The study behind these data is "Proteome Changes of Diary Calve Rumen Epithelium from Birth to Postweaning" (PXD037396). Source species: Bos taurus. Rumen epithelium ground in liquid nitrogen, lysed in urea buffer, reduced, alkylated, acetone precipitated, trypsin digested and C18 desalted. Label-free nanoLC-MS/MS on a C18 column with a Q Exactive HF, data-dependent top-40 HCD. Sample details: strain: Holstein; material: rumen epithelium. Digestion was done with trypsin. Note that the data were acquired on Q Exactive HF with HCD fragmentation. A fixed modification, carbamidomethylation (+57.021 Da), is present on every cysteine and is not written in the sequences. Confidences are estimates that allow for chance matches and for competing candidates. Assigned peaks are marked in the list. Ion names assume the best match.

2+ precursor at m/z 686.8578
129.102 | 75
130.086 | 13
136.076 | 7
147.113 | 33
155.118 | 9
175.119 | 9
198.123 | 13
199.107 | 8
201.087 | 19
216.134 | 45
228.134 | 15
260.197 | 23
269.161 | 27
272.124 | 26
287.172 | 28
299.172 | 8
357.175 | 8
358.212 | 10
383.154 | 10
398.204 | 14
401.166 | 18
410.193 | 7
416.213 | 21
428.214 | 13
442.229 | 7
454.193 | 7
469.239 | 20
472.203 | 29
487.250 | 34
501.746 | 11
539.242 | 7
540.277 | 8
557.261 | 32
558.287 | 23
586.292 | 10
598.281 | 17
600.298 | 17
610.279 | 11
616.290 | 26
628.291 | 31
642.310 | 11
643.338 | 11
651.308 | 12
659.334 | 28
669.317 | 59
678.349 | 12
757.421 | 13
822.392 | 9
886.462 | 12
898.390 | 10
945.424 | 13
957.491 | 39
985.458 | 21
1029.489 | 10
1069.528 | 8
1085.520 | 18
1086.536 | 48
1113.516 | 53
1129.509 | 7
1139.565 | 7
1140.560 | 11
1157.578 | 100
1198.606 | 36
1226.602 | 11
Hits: unidentified
Observed mass: 1371.701 Da